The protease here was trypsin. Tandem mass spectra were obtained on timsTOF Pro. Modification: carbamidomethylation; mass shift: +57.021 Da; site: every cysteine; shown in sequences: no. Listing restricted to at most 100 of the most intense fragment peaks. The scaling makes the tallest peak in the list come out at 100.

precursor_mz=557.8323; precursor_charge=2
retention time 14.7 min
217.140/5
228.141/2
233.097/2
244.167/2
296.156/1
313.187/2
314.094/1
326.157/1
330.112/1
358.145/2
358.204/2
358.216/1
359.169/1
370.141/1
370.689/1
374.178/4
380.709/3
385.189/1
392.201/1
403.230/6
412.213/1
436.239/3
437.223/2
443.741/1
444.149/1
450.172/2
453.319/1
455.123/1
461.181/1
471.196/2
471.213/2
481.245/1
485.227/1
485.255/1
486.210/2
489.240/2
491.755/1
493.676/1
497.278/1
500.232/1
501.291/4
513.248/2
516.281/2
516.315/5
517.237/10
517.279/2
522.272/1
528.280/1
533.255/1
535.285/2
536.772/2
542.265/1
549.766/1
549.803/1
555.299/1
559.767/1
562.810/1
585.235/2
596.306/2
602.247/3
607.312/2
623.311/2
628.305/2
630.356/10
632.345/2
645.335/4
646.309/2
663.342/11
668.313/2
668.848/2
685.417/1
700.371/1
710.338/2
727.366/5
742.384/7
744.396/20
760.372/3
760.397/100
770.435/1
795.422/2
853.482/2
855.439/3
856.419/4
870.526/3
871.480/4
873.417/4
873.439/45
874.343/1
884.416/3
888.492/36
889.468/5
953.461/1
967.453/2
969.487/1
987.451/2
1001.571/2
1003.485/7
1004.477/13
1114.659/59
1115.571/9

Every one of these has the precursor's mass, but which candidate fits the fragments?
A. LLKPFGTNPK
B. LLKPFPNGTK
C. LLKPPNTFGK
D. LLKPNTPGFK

Answer: A
Totals of matched b and y ions: 9 for A, 7 for B, 6 for C and 6 for D.

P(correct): 0.99
Annotated peaks: 244.167 -> y2 | 358.204 -> y3 | 380.709 -> y7(2+) | 436.239 -> y8-17(2+) | 501.291 -> y9(2+) | 516.281 -> y5 | 517.237 -> internal-PFGTN | 645.335 -> y6-18 | 646.309 -> y6-17 | 663.342 -> y6 | 742.384 -> y7-18 | 760.397 -> y7 | 853.482 -> b8-18 | 871.480 -> y8-17 | 888.492 -> y8 | 1001.571 -> y9 | 1114.659 -> precursor